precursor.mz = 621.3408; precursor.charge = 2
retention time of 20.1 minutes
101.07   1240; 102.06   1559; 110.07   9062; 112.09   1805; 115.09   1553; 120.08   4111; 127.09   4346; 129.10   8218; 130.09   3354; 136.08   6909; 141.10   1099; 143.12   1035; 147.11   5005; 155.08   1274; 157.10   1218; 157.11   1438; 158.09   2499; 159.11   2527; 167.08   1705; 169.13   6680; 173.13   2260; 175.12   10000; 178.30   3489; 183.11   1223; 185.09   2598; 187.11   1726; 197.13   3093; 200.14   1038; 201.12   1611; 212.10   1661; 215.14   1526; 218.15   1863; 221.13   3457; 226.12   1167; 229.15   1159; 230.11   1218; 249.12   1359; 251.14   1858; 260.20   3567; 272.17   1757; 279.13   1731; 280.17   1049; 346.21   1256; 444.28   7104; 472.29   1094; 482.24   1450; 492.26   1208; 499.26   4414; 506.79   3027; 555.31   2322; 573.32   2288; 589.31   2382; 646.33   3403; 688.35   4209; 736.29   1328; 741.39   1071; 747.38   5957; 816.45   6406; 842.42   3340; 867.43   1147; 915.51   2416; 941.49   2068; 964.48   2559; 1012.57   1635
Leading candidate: unidentified
Neutral mass: 1240.667 Da

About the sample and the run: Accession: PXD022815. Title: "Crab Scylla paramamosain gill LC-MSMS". Source organism: Scylla paramamosain. The digestion used trypsin. How were the spectra acquired? On Orbitrap Fusion Lumos, using HCD.